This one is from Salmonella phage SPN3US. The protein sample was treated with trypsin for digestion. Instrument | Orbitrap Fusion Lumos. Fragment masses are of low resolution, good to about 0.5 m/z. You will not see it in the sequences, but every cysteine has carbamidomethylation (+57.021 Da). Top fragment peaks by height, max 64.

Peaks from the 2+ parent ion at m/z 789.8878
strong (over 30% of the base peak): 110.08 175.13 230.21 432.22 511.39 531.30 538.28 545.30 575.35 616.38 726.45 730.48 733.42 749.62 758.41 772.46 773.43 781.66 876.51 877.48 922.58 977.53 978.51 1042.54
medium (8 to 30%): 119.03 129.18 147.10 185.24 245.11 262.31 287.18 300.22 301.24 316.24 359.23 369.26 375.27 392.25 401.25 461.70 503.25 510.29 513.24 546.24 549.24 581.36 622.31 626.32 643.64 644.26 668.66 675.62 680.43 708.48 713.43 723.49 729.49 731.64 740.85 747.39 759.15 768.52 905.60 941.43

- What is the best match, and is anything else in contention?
  TQGNHTFLASM[Oxidation]LSR, almost certain

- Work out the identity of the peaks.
  175.13: y1 +R
262.31: y2 +S
375.27: y3 +L
680.43: y6 +ASM[Oxidation]
675.62: y12 2+
230.21: b2 +TQ
287.18: b3 +G
401.25: b4 +N
538.28: b5 +H
245.11: y2-NH3
622.31: b6-NH3
768.52: b7-H2O
510.29: a5
110.08: imm(H)

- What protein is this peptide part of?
  Uncharacterized protein (SPN3US_0263, G5DF06), residues 185 to 198.

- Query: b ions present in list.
  b2, b3, b4 and b5.